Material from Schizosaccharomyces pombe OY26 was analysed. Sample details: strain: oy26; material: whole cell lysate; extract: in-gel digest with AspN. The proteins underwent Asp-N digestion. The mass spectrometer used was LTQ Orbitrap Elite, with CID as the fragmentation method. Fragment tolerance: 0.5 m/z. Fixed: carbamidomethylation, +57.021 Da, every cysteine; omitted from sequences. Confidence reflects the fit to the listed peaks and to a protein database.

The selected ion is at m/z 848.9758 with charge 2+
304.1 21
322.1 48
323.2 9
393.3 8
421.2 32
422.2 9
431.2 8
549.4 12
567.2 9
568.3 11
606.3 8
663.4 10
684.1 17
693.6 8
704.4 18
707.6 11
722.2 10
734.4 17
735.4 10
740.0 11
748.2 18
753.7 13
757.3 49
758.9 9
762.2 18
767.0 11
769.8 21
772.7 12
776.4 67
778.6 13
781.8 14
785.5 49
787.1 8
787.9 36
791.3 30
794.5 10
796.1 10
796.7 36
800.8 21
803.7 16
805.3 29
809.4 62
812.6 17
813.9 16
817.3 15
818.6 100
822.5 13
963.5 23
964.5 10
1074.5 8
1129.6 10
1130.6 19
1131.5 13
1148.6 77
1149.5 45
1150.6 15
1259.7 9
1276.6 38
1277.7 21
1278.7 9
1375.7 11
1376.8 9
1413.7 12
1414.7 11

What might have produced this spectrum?
AIHVKGQLPNAHFHK
Probability: 98%

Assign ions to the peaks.
- 431.2: y3
- 568.3: y4
- 963.5: y8
- 1148.6: y10
- 1276.6: y11
- 1375.7: y12
- 757.3: y13++
- 322.1: b3
- 421.2: b4
- 549.4: b5
- 606.3: b6
- 734.4: b7
- 1129.6: b11
- 1413.7: b13
- 707.6: b13++
- 776.4: b14++
- 1074.5: y9-NH3
- 1130.6: y10-H2O
- 1259.7: y11-NH3
- 304.1: b3-H2O
- 393.3: a4
- 422.2: b4 isotope
- 735.4: b7 isotope
- 964.5: y8 isotope
- 1149.5: y10 isotope
- 1277.7: y11 isotope
- 1376.8: y12 isotope
- 1414.7: b13 isotope

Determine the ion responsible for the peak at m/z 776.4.
The peak at m/z 776.4 belongs to b14++, i.e. the first 14 residues (AIHVKGQLPNAHFH), charge 2+.